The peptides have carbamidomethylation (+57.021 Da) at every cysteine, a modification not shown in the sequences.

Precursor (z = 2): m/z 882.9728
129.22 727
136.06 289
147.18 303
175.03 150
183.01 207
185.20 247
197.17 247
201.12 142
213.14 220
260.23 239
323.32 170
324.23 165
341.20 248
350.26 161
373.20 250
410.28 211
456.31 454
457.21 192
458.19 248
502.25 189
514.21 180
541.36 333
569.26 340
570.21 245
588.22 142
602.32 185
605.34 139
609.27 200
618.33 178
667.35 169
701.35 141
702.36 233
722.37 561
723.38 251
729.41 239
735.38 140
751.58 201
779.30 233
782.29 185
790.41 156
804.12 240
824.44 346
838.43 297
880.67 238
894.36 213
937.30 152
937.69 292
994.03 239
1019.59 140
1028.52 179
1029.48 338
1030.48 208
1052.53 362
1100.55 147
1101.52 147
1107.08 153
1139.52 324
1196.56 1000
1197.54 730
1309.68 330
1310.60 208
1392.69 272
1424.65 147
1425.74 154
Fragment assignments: 147.18 [y1], 260.23 [y2], 373.20 [y3], 502.25 [y4], 722.37 [y6], 894.36 [y8], 1052.53 [y10], 1139.52 [y11], 1196.56 [y12], 1309.68 [y13], 1424.65 [y14], 341.20 [b3], 456.31 [b4], 569.26 [b5], 1100.55 [b12], 1392.69 [b14], 129.22 [y1-H2O], 323.32 [b3-H2O], 609.27 [b6-NH3], 541.36 [a5], 136.06 [imm(Y)], 457.21 [b4 iso1], 723.38 [y6 iso1], 1197.54 [y12 iso1], 1310.60 [y13 iso1], 1425.74 [y14 iso1]
Top candidate: KVLDIGSGTGDGYELLK
Match confidence: confident, 99%
Modified residues: none; Molecular formula: C78H129N19O27; Theoretical neutral mass: 1763.9305 Da; Error: +0.3 ppm; Source protein: Methyltransferase type 12 (Tery_1776, Q114N9); Residues: 59-75; Taxon: Trichodesmium erythraeum; Peptide ends: one end was not made by the enzyme; Order taken from the database: K1-L3, G8-T9, G10-D11

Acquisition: Origin (species): Trichodesmium erythraeum IMS101. Sample conditions: strain: IMS101. Digest: trypsin. The instrument in this experiment was Orbitrap Fusion. The fragment scans are low resolution (about ±0.5 m/z).